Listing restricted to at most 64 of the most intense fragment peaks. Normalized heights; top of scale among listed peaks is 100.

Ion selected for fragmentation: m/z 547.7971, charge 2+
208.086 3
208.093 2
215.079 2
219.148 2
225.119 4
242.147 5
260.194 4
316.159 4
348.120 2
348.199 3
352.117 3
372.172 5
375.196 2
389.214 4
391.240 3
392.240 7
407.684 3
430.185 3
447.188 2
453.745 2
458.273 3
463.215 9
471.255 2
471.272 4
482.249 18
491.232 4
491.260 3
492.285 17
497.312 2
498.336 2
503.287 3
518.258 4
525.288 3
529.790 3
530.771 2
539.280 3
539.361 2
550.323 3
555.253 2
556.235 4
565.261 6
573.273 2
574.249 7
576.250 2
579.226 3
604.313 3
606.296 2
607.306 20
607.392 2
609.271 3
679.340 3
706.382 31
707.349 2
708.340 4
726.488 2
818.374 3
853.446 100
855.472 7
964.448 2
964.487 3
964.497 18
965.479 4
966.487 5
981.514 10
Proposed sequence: LQFVDTMIK
Probability: 99%
Error: -4.1 ppm
Matched intensity: 59%
Cleavages seen: 7 of 8
From protein: Acetyl-CoA acetyltransferase (CCNA_00544, A0A0H3C5Q0)
Residues: 136-144
Species: Caulobacter vibrioides
Specificity: one end was not made by the enzyme
Order taken from the database: I8-K9
Marked peaks: 260.194: y2+, 391.240: y3+, 492.285: y4+, 607.306: y5+, 706.382: y6+, 853.446: y7+, 981.514: y8+, 491.260: y8++, 242.147: b2+, 389.214: b3+, 964.487: y8-NH3+, 482.249: y8-H2O++, 471.255: b4-NH3+, 818.374: b7-NH3+, 539.280: precursor-NH3++, 348.120: int. DTM, 447.188: int. VDTM, 463.215: int. FVDT

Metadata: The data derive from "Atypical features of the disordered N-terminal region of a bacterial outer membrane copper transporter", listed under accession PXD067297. Taxonomy: Caulobacter vibrioides NA1000. Experimental condition: strain: NA1000; medium: PYE. For digestion, trypsin was used. Measured on timsTOF Pro.